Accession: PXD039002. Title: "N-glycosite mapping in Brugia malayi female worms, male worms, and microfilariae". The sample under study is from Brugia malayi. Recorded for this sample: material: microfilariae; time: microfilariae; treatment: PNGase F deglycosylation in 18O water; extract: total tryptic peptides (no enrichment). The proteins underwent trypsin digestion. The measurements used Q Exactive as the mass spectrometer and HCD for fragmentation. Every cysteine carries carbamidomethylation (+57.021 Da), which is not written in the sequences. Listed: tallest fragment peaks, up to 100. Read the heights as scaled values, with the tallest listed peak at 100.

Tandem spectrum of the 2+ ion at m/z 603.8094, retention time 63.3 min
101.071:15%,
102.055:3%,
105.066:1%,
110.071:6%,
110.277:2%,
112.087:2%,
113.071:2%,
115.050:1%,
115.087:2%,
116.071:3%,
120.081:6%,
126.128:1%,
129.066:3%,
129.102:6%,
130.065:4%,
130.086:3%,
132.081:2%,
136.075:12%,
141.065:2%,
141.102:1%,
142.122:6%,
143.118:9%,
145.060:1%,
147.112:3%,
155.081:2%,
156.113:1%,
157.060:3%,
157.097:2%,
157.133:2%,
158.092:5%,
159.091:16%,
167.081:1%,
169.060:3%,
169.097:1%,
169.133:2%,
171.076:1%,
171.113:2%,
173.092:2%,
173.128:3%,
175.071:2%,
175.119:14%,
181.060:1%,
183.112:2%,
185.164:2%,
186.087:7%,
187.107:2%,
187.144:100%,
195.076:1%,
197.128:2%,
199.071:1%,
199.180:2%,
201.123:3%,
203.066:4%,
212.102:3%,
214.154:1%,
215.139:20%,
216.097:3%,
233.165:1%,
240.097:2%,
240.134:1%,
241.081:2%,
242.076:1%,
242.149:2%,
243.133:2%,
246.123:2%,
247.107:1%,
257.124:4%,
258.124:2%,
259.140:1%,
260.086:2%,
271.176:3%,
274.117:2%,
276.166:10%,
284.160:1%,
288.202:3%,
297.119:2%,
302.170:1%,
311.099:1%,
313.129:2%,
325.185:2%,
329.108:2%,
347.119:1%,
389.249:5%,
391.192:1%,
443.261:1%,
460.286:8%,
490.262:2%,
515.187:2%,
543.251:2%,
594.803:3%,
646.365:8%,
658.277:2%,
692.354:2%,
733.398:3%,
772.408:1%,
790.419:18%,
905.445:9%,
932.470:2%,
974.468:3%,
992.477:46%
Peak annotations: 175.119 (y1 +R), 288.202 (y2 +I), 389.249 (y3 +T), 460.286 (y4 +A), 646.365 (y5 +W), 733.398 (y6 +S), 790.419 (y7 +G), 905.445 (y8 +D), 992.477 (y9 +S), 215.139 (b2 +TL), 302.170 (b3 +S), 158.092 (y1-NH3), 271.176 (y2-NH3), 443.261 (y4-NH3), 772.408 (y7-H2O), 974.468 (y9-H2O), 197.128 (b2-H2O), 284.160 (b3-H2O), 187.144 (a2), 594.803 (prec-H2O(2+)), 145.060 (internal-GS), 155.081 (internal-AT-H2O), 173.092 (internal-AT), 173.128 (internal-LS-CO), 175.071 (internal-SD-CO), 183.112 (internal-LS-H2O), 201.123 (internal-LS), 203.066 (internal-SD), 242.076 (internal-SDG-H2O), 246.123 (internal-SW-CO), 258.124 (internal-WA), 260.086 (internal-SDG), 274.117 (internal-SW), 347.119 (internal-SDGS), 112.087 (Imm-R-NH3), 159.091 (Imm-W)
Proposed peptide: TLSDGSWATIR
Certainty: 0.99
Alternatives: -
Theoretical neutral mass: 1205.6041 Da
Precursor error: +0.2 ppm
Specificity: one end was not made by the enzyme
Stretches of unproven order: T1-L2